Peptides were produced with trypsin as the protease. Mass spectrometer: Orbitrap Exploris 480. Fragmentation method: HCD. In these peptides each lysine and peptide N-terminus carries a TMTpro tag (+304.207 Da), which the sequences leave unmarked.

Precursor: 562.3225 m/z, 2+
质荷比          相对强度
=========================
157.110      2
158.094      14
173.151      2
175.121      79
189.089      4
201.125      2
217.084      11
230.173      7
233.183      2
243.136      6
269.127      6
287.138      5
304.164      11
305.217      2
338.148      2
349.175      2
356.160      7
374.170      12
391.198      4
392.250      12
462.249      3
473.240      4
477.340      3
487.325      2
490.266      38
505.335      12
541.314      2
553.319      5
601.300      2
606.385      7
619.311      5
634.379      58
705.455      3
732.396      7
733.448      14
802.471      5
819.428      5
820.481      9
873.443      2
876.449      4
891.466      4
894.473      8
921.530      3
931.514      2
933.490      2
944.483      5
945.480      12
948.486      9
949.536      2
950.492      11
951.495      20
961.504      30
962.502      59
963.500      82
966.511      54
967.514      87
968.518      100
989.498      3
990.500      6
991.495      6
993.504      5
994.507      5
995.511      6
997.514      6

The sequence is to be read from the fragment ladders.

Precursor m/z = 562.3225, charge = 2+, neutral mass = 1122.630 Da.

y-ion series, C-terminus onward, starting at 19.018 (water plus a proton):
y1 175.121: +156.103 = R
y2 304.164: +129.043 = E
y3 391.198: +87.034 = S
y4 490.266: +99.068 = V
y5 619.311: +129.045 = E
y6 732.396: +113.085 = L/I
From the last y ion up to MH+: 391.24 = S with the terminal +304.21

The b series goes from the N-terminus, and its starting value is a proton (1.007):
b1 392.250: +391.243 = S with the terminal +304.21
b2 505.335: +113.085 = L/I
b3 634.379: +129.044 = E
b4 733.448: +99.069 = V
b5 820.481: +87.033 = S
Going from the last b ion to the whole peptide (MH+ minus water): 285.15 = a gap, perhaps E + R, or V + W

Spectrum assigned to SLEVSER (calc. 1122.621 Da). These steps cannot tell L from I.

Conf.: 99%
Fragment matches:
175.121	y1
634.379	b3
490.266	y4
733.448	b4
158.094	y1-NH3
505.335	b2
392.250	b1
374.170	y3-NH3
304.164	y2
820.481	b5
606.385	a3
732.396	y6
553.319	p-H2O^2+
619.311	y5
287.138	y2-NH3
802.471	b5-H2O
473.240	y4-NH3
391.198	y3
705.455	a4
477.340	a2
157.110	y1-H2O
601.300	y5-H2O
931.514	b6-H2O
487.325	b2-H2O
305.217	whole tag